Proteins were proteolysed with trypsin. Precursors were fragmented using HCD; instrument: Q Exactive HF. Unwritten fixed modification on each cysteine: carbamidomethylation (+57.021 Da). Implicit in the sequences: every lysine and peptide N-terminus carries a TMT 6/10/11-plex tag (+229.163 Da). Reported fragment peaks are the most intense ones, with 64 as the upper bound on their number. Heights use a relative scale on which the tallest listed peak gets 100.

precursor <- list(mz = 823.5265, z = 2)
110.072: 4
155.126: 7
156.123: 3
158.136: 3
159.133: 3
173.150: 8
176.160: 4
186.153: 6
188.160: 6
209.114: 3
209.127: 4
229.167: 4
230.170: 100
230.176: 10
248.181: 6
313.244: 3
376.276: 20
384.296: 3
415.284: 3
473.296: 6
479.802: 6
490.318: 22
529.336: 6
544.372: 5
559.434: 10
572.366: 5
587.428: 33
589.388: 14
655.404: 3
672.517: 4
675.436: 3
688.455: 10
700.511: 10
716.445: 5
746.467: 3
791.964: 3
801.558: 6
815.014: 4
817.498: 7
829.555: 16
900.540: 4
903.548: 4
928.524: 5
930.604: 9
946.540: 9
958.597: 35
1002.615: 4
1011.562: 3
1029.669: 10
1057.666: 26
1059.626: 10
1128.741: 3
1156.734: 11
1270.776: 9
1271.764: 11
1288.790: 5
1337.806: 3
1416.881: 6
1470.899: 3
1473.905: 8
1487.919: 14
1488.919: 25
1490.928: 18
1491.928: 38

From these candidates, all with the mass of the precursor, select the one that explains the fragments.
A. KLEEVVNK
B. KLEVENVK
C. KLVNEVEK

(A)
Matches among the b and y ions: 16 for A, 11 for B and 6 for C.

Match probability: 99%
Fragment assignments: 230.170 is cleaved tag; 958.597 is b4; 587.428 is b1; 1057.666 is b5; 490.318 is y2; 376.276 is y1; 829.555 is b3; 589.388 is y3; 1156.734 is b6; 700.511 is b2; 1059.626 is y7; 559.434 is a1; 688.455 is y4; 1029.669 is a5; 1270.776 is b7; 930.604 is a4; 946.540 is y6; 817.498 is y5; 479.802 is b4(2+); 473.296 is y2-NH3; 801.558 is a3; 529.336 is b5(2+); 928.524 is y6-H2O; 572.366 is y3-NH3; 672.517 is a2; 815.014 is p-NH3(2+); 1128.741 is a6